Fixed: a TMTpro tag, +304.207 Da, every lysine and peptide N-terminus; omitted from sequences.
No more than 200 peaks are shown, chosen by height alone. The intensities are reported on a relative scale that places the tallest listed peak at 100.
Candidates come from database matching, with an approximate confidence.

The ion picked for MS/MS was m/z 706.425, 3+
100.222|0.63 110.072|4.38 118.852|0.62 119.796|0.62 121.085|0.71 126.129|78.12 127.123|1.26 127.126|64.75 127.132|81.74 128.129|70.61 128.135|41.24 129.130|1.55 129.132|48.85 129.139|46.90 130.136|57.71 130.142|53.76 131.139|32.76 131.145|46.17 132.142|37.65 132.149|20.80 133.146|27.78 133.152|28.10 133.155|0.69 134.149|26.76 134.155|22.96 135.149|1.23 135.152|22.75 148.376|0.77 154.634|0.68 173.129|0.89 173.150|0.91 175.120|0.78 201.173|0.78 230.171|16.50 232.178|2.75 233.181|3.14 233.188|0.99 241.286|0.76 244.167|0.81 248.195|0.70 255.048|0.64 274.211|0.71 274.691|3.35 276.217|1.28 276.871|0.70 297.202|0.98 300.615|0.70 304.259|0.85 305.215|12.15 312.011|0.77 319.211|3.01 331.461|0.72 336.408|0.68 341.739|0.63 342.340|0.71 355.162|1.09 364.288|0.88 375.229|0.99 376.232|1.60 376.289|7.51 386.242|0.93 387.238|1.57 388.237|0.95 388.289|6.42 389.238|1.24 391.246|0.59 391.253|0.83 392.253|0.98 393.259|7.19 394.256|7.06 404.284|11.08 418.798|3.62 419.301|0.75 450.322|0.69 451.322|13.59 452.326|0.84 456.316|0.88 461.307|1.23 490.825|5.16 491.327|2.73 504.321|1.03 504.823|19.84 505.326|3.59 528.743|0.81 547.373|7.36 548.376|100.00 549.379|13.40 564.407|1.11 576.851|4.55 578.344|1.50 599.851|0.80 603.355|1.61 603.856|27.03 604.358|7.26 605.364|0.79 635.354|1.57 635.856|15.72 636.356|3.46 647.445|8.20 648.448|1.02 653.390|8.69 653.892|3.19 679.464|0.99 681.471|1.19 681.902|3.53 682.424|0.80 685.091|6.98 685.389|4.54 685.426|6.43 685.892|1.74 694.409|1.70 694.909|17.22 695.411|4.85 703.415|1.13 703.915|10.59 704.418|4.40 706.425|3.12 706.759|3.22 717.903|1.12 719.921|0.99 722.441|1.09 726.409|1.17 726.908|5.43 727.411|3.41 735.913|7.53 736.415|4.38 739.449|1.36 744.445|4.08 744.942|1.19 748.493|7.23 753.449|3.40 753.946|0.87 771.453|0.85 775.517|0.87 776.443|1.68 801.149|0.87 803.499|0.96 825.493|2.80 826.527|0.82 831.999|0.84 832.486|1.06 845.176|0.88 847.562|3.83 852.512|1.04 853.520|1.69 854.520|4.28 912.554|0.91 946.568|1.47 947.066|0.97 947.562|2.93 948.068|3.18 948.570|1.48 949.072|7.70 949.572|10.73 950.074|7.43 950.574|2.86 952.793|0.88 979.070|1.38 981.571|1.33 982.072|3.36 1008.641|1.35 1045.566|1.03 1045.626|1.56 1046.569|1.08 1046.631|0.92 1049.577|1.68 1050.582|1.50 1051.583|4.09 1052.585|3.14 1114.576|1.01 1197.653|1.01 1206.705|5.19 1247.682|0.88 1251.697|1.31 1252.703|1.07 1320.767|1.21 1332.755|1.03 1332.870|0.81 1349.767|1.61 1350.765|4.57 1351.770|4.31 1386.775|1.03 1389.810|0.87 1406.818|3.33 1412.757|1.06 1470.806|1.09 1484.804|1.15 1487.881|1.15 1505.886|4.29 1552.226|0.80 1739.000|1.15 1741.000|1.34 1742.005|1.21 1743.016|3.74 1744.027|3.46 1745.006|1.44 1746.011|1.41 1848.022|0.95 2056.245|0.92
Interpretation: VKGDM[Oxidation]DVTVPK
Conf.: 0.99
Calculated monoisotopic mass: 2116.2384 Da
Backbone bonds with an ion: 9 of 10
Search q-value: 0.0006
Neutral mass: 2116.253 Da
Peak identities: y2 at 548.38, reporter ion at 127.13, reporter ion at 126.13, reporter ion at 128.13, reporter ion at 127.13, reporter ion at 130.14, reporter ion at 130.14, reporter ion at 129.13, reporter ion at 129.14, reporter ion at 131.15, reporter ion at 128.14, reporter ion at 132.14, reporter ion at 131.14, reporter ion at 133.15, reporter ion at 133.15, reporter ion at 134.15, reporter ion at 134.16, reporter ion at 135.15, reporter ion at 132.15, b4++ at 504.82, b6++ at 635.86, y1 at 451.32, y2 13C at 549.38, tag ion at 305.22, b1 at 404.28, y3 at 647.45, b8++ at 735.91, a1 at 376.29, y4 at 748.49, p-CH4SO+++ at 685.09, p-CH4SO+++ 13C at 685.43, b8-H2O++ at 726.91, b6-CH4SO at 1206.71, b7++ at 685.39, b8++ 13C at 736.42, b9-CH4SO at 1505.89, y5 at 847.56, b2++ at 418.80, b4++ 13C at 505.33, b6++ 13C at 636.36, b8-H2O++ 13C at 727.41, y2++ at 274.69, b8-CH4SO at 1406.82, p+++ 13C at 706.76, p+++ at 706.43, b7++ 13C at 685.89, b9-H2O++ at 776.44, y7-CH4SO at 1045.63, reporter ion at 129.13, b5++ at 578.34, b4 at 1008.64, reporter ion at 127.12, reporter ion at 135.15, y3 13C at 648.45, y7-CH4SO 13C at 1046.63, y1 13C at 452.33, int. KGD at 605.36, b2++ 13C at 419.30, reporter ion at 133.16

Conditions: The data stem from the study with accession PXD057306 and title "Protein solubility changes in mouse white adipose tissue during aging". Species: Mus musculus. Sample details: run type: fraction series; material: white adipose tissue; fraction: basic pH reverse phase fraction 34. Digestion protease: trypsin. Mass spectrometer: Q Exactive HF. Fragmentation method: HCD.